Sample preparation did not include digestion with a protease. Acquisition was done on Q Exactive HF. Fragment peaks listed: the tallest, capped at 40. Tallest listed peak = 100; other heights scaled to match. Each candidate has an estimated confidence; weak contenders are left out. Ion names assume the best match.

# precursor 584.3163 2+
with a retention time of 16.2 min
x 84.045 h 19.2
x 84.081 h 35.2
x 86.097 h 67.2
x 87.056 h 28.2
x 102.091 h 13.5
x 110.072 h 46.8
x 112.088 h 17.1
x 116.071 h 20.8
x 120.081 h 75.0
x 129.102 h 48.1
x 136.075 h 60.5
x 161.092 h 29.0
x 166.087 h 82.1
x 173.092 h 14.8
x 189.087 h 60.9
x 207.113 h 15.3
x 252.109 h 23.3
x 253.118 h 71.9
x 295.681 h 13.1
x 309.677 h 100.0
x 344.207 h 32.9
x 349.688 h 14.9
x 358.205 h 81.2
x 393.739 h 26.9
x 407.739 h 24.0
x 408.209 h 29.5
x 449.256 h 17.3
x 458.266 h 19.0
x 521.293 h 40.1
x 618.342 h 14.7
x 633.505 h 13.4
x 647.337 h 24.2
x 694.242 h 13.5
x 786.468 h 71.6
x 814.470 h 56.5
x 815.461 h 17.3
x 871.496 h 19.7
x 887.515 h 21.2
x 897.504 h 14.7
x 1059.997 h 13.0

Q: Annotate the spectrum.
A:
y1: 166.087
y2: 253.118
y6: 647.337
b2: 252.109
b3: 408.209
b4: 521.293
b5: 618.342
b5++: 309.677
b6++: 358.205
b7: 814.470
b7++: 407.739
b8++: 458.266
b6-NH3++: 349.688
b8-H2O: 897.504
b8-H2O++: 449.256
a1: 87.056
a7: 786.468
internal-TS-CO: 161.092
internal-TS: 189.087
Imm-L/I: 86.097
Imm-H: 110.072
Imm-R-NH3: 112.088
Imm-F: 120.081

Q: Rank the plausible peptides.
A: NHRLPPVTSF
Confidence in the match: 99%

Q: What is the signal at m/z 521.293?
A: m/z 521.293 is identified as b4, representing the first 4 residues (NHRL), charge 1+.

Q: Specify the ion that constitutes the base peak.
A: You are looking at b5++ at m/z 309.677, which corresponds to the first 5 residues (NHRLP), charge 2+.